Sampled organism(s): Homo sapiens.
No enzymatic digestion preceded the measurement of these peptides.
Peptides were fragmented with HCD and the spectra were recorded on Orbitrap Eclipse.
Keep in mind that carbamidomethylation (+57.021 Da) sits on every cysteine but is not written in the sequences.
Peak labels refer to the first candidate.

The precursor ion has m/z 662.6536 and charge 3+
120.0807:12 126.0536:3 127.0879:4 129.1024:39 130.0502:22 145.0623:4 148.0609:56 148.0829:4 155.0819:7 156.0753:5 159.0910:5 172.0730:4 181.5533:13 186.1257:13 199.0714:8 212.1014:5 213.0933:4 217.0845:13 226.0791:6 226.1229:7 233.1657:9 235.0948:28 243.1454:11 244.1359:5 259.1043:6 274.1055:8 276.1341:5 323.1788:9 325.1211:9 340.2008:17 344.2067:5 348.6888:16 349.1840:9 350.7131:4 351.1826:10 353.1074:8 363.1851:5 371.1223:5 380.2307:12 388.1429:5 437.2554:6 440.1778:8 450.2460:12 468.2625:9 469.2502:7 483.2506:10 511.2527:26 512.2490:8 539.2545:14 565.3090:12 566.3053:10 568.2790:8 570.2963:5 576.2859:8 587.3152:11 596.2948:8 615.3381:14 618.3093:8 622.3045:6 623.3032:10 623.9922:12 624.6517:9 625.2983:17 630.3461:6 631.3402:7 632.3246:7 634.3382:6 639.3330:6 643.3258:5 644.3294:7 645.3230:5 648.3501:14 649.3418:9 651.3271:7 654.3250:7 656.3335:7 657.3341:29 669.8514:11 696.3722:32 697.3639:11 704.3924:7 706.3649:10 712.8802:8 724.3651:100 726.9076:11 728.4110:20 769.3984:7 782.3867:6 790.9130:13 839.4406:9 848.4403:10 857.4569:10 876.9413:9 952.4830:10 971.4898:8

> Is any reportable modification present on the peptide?
The answer is no.

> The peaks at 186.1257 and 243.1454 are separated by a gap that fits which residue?
The observed gap, 57.0197, agrees with the residue mass of glycine (G), 57.0215.

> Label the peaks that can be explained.
120.0807 immonium F
130.0502 y1-H2O
148.0609 y1
186.1257 b2
217.0845 y2-H2O
226.1229 b3-NH3
235.0948 y2
243.1454 b3
259.1043 int NGS
274.1055 y3-H2O
340.2008 int PGGK
351.1826 int HGGV
388.1429 y4-H2O
468.2625 int PGGKQ
511.2527 b5
568.2790 b6
587.3152 b13-H2O++
596.2948 b13++
623.3032 y12-NH3++
625.2983 b7
669.8514 b14++
696.3722 a8
706.3649 b8-H2O
724.3651 b8
782.3867 b16-NH3++
790.9130 b16++

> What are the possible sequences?
GKGMHGGVPGGKQFIENGSE 0.99

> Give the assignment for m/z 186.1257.
m/z 186.1257, ion b2, the first 2 residues (GK), charge 1+.

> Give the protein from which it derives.
Extracellular glycoprotein lacritin (LACRT, Q9GZZ8), residues 103 to 122.

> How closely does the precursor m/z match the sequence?
Calculated m/z: 662.6548; error: -1.8 ppm.